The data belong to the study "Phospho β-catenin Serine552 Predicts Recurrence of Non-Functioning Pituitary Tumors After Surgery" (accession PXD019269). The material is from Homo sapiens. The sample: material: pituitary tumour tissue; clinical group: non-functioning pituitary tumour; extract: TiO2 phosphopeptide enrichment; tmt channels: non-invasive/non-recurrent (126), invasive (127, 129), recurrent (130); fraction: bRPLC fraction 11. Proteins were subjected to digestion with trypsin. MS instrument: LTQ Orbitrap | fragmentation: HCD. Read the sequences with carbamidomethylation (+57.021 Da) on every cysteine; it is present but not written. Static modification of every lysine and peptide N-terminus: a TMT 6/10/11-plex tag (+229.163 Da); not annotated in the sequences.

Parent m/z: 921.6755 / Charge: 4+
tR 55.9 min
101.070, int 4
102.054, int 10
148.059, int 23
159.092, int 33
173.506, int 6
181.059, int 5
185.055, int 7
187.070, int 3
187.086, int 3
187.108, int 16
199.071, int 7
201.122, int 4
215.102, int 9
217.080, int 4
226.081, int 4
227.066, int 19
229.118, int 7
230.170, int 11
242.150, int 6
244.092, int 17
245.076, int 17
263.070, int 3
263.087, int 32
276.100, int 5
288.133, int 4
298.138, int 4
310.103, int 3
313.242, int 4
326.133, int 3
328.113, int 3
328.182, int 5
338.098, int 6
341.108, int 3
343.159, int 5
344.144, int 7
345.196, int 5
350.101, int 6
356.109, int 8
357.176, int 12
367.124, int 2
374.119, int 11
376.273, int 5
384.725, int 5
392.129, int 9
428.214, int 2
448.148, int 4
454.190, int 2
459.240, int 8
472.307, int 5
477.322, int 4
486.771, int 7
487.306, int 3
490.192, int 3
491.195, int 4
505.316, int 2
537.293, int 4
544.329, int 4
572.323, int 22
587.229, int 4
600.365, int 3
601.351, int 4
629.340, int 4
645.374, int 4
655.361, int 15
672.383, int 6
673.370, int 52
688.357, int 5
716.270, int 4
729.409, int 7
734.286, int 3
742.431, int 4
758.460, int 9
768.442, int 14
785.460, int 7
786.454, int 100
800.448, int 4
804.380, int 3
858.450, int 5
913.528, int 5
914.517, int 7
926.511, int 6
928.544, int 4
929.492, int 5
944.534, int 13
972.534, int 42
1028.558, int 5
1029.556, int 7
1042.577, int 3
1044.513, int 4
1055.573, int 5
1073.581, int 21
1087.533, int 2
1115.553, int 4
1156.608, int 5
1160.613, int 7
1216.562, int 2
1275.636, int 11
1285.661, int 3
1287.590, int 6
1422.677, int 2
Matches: {"DNLTLWTSDM(ox)QGDGEEQNKEALQDVEDE": 0.99}
Modifications: oxidation on M10 | Molecular formula: C147[13C]8H241N37[15N]2O62S | Protein match: 14-3-3 protein epsilon (YWHAE, P62258) | Neutral mass: 3682.673 Da | Residues the ladder does not order: Q11-L22, Q23-D24
Marked peaks:
immonium Q	101.070
immonium E	102.054
y1	148.059
immonium W	159.092
internal GE	187.070
internal DV-CO	187.108
internal VE-CO	201.122
internal DV	215.102
internal VE	229.118
cleaved tag	230.170
internal LQ	242.150
internal QD	244.092
y2-H2O	245.076
internal DM(ox)	263.070
y2	263.087
internal M(ox)Q	276.100
internal WT	288.133
internal DVE-H2O	326.133
internal QDV	343.159
internal DVE	344.144
b1	345.196
internal SDM(ox)	350.101
internal LQD	357.176
y3-H2O	374.119
y3	392.129
internal ALQD	428.214
internal DM(ox)QG	448.148
b2	459.240
internal NK	472.307
internal KE	487.306
internal WTSD	490.192
y4	491.195
a3	544.329
b3	572.323
internal QNK	600.365
internal NKE	601.351
a4	645.374
b4-H2O	655.361
internal NKEA	672.383
b4	673.370
y6-H2O	716.270
internal EQNK	729.409
y6	734.286
a5	758.460
b5-H2O	768.442
b5	786.454
a6	944.534
b6	972.534
b7-H2O	1055.573
b7	1073.581
b8	1160.613
b9	1275.636
b10	1422.677